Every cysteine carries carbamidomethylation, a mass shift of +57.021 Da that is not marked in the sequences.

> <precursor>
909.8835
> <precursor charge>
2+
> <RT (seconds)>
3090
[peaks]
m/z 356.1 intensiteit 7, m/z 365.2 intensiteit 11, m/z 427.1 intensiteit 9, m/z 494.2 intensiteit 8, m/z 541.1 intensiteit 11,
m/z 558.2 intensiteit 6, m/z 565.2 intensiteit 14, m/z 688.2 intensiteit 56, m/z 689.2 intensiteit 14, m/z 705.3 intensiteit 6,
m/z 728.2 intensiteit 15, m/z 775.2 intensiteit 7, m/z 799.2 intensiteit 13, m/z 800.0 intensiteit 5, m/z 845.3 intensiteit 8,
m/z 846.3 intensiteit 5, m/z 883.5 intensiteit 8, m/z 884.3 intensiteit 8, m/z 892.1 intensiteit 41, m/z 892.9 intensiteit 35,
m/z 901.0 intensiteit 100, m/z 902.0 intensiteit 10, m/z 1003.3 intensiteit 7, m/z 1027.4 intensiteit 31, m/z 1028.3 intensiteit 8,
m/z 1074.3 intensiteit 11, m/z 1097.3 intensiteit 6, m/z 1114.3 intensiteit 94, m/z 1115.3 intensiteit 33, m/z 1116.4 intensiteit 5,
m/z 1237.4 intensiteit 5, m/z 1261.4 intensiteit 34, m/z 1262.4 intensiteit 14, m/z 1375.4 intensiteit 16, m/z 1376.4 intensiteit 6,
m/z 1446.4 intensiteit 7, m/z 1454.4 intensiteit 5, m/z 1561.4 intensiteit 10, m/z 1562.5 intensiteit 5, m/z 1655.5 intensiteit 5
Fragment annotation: 356.1: b3-NH3, 365.2: y3, 427.1: b4-NH3, 494.2: y4, 541.1: b5-NH3, 558.2: b5, 565.2: y5, 688.2: b6-NH3 or y12^2, 705.3: b6, 728.2: y6, 775.2: b7-NH3, 799.2: y7, 800.0: y7+i, 901.0: p-H2O^2, 1003.3: b9-NH3, 1027.4: y9, 1028.3: y9+i, 1074.3: b10-NH3, 1097.3: y10-NH3, 1114.3: y10, 1115.3: y10+i, 1237.4: b11-NH3, 1261.4: y11, 1262.4: y11+i, 1375.4: y12, 1376.4: y12+i, 1446.4: y13, 1454.4: b13, 1561.4: y14, 1562.5: y14+i, 1655.5: b15-NH3
Putative IDs: {"QEDANFSNNAM(+31.99)AEAFK": "90%"}
Formula: C75H111N21O30S | Calculated mass: 1817.7526 Da | Precursor error: -0.1 ppm | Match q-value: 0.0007 | Protein: Small ribosomal subunit protein bS1 (rpsA, P0AG69) | Position in protein: 537-552 | Organism: Escherichia coli | Stretches of unproven order: Q1-E2, A14-K16

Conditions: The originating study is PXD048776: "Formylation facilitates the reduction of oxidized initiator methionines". Species: Escherichia coli. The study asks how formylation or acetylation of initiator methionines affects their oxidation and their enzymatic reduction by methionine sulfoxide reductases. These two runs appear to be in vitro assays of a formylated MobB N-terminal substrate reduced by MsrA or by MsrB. The sample: method: C18 nanoLC, Orbitrap Fusion Lumos, positive mode, DDA CID. Proteins were proteolysed with trypsin. Fragment ions were generated by CID. Fragment tolerance: 0.5 m/z.